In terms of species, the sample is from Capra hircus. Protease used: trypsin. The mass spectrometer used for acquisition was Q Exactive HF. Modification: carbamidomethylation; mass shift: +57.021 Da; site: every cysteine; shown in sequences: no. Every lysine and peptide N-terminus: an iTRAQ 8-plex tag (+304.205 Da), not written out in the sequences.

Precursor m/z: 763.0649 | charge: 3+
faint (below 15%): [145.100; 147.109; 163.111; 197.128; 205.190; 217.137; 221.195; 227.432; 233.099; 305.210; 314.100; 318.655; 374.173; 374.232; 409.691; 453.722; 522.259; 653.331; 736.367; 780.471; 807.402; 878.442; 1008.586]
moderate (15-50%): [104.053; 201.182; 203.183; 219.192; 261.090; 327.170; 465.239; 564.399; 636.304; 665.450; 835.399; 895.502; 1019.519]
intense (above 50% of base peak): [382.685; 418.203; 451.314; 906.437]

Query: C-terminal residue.
Lysine, K.

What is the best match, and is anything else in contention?
CGNQAAIMELDDTLK - 0.99

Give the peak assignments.
- 451.314: y1 +K
- 564.399: y2 +L
- 665.450: y3 +T
- 780.471: y4 +D
- 895.502: y5 +D
- 1008.586: y6 +L
- 465.239: b1 +C
- 522.259: b2 +G
- 636.304: b3 +N
- 835.399: b5 +QA
- 906.437: b6 +A
- 1019.519: b7 +I
- 807.402: a5
- 878.442: a6
- 261.090: internal-ME
- 374.173: internal-IME
- 104.053: M immonium
- 305.210: cleaved tag

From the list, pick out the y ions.
y1, y2, y3, y4, y5 and y6.

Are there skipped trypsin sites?
The peptide contains none.

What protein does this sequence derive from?
Serine/threonine-protein phosphatase (A0A8C2P9U9), residues 292 to 306 (other genes whose proteins hold it: 4).

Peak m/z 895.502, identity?
Peak at m/z 895.502, assigned y5: the last 5 residues (DDTLK), charge 1+.